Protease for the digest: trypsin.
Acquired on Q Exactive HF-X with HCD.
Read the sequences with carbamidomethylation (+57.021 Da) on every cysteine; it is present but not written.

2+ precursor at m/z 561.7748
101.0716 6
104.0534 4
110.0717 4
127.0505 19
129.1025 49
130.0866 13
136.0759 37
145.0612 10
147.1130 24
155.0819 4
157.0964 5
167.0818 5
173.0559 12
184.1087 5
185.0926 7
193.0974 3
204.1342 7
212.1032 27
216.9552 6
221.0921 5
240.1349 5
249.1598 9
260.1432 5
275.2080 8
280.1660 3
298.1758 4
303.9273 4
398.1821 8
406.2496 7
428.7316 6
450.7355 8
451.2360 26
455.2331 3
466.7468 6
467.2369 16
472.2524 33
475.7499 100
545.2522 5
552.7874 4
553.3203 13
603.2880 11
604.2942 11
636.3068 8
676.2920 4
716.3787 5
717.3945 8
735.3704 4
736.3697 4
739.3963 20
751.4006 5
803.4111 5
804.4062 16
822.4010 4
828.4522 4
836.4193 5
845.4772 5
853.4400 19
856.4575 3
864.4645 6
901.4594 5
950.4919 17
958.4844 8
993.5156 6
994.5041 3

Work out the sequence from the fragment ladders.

The precursor ion (m/z 561.7748, charge 2+) has a neutral mass of 1121.535 Da.

The y ions, taken from the C-terminus, build up from water plus a proton (19.018):
y1 147.1130: +128.0952 = K
y2 275.2080: +128.0950 = K
y3 406.2496: +131.0416 = M
y4 553.3203: +147.0707 = F
y5 739.3963: +186.0760 = W
y6 853.4400: +114.0437 = N
y7 950.4919: +97.0519 = P
Gap from the last y ion to MH+: 172.05 = a gap consistent with D + G

That gives [172.05 Da]PNWFMKK; these steps do not settle the rest.

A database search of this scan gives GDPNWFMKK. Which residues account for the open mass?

Gap 172.05 -> GD (172.048)
Calculated mass 1121.533 Da; observed 1121.535 Da.

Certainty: near certain, 99%
Peak identities:
147.1130,y1
275.2080,y2
406.2496,y3
553.3203,y4
739.3963,y5
853.4400,y6
950.4919,y7
475.7499,y7^2
173.0559,b2
129.1025,y1-18
130.0866,y1-17
836.4193,y6-17
467.2369,y7-17^2
145.0612,a2
398.1821,int(PNW)
545.2522,int(PNWF)
676.2920,int(PNWFM)
104.0534,immonium M
Probably co-isolated: YGPSLMPGGNK, 2+, precursor 560.78. Ions: b2 221.0921, y5 472.2524, y6 603.2880, y7 716.3787, y8 803.4111